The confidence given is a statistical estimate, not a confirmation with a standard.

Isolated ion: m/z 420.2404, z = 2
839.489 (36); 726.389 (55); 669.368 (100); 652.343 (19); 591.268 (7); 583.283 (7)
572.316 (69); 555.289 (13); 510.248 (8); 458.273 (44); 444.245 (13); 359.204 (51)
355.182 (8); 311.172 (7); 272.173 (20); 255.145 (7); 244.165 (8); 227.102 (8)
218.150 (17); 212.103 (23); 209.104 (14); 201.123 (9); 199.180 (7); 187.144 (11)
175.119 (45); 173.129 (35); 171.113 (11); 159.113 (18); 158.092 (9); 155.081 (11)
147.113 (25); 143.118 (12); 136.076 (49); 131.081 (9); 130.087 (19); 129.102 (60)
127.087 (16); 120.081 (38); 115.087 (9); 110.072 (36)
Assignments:
  175.119 y(1) +R
  272.173 y(2) +P
  359.204 y(3) +S
  458.273 y(4) +V
  572.316 y(5) +N
  669.368 y(6) +P
  726.389 y(7) +G
  171.113 b(2) +LG
  158.092 y(1)-NH3
  255.145 y(2)-NH3
  555.289 y(5)-NH3
  652.343 y(6)-NH3
  355.182 y(7)-NH3²⁺
  143.118 a(2)
  127.087 GP-CO internal
  155.081 GP internal
  212.103 PN internal
  311.172 PNV internal
Shortlist:
- LGPNVSPR, 0.99
Modifications: none
Chemical formula: C36H62N12O11
Monoisotopic mass: 838.4661 Da
Share of listed intensity explained: 54%
Cleavages seen: 7 of 7
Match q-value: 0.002
Residues whose order the peaks leave open: none

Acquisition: The biological material was derived from Brachypodium distachyon. Co-IP eluates run briefly on 12.5% SDS-PAGE, excised as single band, reduced, alkylated, in-gel trypsin digested; nanoLC on C18 PepMap 25 cm, 30 min gradient; Q Exactive HF-X top-15 DDA with HCD. Sample details: material: leaf; health: healthy; extract: co-immunoprecipitation eluate, in-gel trypsin digest. Enzyme used for proteolysis: trypsin. Charge deconvolution was applied to those fragments whose charge was readable.